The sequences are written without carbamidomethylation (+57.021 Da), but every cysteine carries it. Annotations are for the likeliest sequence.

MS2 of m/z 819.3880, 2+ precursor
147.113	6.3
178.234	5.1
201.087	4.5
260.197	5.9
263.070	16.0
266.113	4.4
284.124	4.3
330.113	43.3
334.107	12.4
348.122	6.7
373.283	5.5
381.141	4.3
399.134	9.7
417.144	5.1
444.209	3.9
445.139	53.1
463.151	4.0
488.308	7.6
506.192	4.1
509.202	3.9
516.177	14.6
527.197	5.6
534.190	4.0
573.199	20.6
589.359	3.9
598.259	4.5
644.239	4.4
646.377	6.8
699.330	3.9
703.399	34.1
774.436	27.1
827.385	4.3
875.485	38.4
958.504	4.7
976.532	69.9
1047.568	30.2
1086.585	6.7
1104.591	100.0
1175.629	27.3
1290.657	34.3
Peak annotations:
* 147.113 = y1
* 260.197 = y2
* 373.283 = y3
* 488.308 = y4
* 589.359 = y5
* 646.377 = y6
* 703.399 = y7
* 774.436 = y8
* 875.485 = y9
* 976.532 = y10
* 1047.568 = y11
* 1104.591 = y12
* 1175.629 = y13
* 1290.657 = y14
* 201.087 = b2
* 348.122 = b3
* 463.151 = b4
* 534.190 = b5
* 1086.585 = y12-H2O
* 284.124 = b3-CH4SO
* 330.113 = b3-H2O
* 445.139 = b4-H2O
* 516.177 = b5-H2O
* 573.199 = b6-H2O
* 644.239 = b7-H2O
* 506.192 = a5
* 263.070 = int. M(ox)D
* 334.107 = int. AM(ox)D
First choice: EAM(ox)DAGATTAGGTDLIK, secure
Monoisotopic mass: 1636.7614 Da
Error: +0.0 ppm
Share of listed intensity explained: 91%
Bond coverage: 15 of 16
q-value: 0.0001
Protein match: Uncharacterized protein LOC113496853 (LOC113496853, A0A7E5VUK9)
Location: 176-192
Stretches of unproven order: E1-A2

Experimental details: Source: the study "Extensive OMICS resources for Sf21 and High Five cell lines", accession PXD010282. Species listed for the study: Spodoptera frugiperda and Trichoplusia ni. Conditions of this sample: strain: High Five; material: cells; extract: tryptic peptides, high pH reversed-phase prefractionated; method: MaxQuant Andromeda peak list, HCD FTMS. Digestion enzyme: trypsin. The software merged each recognised isotope cluster into one peak at charge 1.